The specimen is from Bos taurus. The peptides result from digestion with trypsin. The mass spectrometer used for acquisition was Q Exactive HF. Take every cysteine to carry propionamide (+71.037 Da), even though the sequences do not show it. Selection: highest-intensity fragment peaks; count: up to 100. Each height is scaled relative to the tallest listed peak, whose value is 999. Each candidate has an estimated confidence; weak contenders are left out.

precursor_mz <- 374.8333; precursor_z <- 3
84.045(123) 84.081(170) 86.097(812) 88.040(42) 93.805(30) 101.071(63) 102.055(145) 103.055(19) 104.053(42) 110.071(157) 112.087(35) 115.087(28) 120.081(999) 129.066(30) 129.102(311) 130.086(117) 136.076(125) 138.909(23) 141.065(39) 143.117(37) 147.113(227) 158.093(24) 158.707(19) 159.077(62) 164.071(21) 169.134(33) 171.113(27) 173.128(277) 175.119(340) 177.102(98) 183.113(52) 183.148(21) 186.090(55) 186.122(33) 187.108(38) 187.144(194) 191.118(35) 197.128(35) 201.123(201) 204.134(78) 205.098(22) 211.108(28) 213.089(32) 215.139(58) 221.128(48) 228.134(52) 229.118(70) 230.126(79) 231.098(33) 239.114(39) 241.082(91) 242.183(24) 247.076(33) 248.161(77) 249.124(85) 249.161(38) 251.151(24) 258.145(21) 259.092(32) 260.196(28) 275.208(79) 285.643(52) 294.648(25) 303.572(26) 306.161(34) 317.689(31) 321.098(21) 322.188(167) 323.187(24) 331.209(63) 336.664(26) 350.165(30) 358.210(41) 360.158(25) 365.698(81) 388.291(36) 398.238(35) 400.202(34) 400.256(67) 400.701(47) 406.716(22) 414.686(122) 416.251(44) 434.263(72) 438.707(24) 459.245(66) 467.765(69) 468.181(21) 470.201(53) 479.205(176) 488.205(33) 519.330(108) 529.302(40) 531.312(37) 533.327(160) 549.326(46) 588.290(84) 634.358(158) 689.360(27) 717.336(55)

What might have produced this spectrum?
FEEEEHFR
Probability correct: 99%

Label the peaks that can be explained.
84.045 [E-18 immonium], 102.055 [E immonium], 110.071 [H immonium], 112.087 [R-17 immonium], 120.081 [F immonium], 158.093 [y1-17], 175.119 [y1], 230.126 [y3^2], 249.124 [a2], 285.643 [y4-18^2], 294.648 [y4^2], 322.188 [y2], 350.165 [y5-18^2], 414.686 [y6-18^2], 459.245 [y3], 479.205 [y7-18^2], 488.205 [y7^2], 588.290 [y4], 717.336 [y5]

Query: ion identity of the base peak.
m/z 120.081 is labelled F immonium, which refers to the immonium ion of phenylalanine.

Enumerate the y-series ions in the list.
y1, y2, y3, y4, y5 and y7.

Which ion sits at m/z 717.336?
The peak at m/z 717.336 belongs to y5, i.e. the last 5 residues (EEHFR), charge 1+.